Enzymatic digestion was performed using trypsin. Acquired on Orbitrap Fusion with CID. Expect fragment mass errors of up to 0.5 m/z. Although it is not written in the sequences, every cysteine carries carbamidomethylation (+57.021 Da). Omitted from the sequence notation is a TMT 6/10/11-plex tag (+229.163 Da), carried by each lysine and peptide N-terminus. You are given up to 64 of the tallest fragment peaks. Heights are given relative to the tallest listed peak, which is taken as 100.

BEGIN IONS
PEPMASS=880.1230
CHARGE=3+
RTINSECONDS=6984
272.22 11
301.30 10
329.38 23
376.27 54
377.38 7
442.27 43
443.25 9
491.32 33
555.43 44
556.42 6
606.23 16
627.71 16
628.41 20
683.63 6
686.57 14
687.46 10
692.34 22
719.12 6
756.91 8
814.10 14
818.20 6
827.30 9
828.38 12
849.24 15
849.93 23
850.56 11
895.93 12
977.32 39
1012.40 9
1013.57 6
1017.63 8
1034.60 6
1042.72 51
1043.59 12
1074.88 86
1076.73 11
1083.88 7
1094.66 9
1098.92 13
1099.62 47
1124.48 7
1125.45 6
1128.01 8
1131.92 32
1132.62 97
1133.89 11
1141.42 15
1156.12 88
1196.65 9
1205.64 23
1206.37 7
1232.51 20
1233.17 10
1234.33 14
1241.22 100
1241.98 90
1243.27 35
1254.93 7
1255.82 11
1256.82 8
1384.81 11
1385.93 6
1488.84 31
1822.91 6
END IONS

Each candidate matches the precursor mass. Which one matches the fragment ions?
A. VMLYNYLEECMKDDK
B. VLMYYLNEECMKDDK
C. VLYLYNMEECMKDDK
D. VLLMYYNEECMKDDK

VLLMYYNEECMKDDK, listed as D.

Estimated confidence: very strong
Fragment matches: {"376.27": "y1", "491.32": "y2", "606.23": "y3", "1094.66": "y5", "692.34": "y7^2", "756.91": "y8^2", "814.10": "y9^2", "895.93": "y10^2", "977.32": "y11^2", "1042.72": "y12^2", "1098.92": "y13^2", "329.38": "b1", "442.27": "b2", "555.43": "b3", "686.57": "b4", "1012.40": "b6", "1255.82": "b8", "628.41": "b8^2", "1384.81": "b9", "1074.88": "b13^2", "1131.92": "b14^2", "1076.73": "y5-H2O", "301.30": "a1", "377.38": "y1 isotope", "443.25": "b2 isotope", "556.42": "b3 isotope", "1013.57": "b6 isotope", "1256.82": "b8 isotope", "1385.93": "b9 isotope"}